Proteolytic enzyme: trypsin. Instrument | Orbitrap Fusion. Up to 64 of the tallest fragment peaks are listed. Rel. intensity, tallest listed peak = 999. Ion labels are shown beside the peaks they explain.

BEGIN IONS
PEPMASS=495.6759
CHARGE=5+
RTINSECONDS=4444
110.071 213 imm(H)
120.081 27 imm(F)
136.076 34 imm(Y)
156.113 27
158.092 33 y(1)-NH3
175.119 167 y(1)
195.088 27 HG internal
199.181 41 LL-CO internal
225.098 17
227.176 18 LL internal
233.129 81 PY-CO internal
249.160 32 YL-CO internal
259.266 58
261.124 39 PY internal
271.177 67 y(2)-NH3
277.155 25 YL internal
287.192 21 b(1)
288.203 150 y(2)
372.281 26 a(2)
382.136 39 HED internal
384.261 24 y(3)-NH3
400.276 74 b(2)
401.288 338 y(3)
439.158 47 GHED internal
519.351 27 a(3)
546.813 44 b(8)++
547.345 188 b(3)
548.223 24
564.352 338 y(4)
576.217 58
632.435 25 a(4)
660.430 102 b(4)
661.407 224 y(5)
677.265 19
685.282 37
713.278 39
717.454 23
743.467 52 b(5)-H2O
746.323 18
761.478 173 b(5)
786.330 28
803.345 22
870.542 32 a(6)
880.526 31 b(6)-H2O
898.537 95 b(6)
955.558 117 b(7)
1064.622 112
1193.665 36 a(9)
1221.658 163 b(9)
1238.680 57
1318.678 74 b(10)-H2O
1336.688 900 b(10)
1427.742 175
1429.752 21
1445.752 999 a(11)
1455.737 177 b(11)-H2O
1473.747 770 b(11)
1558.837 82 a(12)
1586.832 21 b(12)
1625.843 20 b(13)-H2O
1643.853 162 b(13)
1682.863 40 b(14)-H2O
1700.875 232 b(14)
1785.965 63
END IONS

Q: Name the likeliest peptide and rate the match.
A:
#1 (tmt)-GLFITHGHEDHIGGIPYLLR	99%

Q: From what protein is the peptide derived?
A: Ribonuclease J1 (rnjA, Q45493), residues 69 to 88.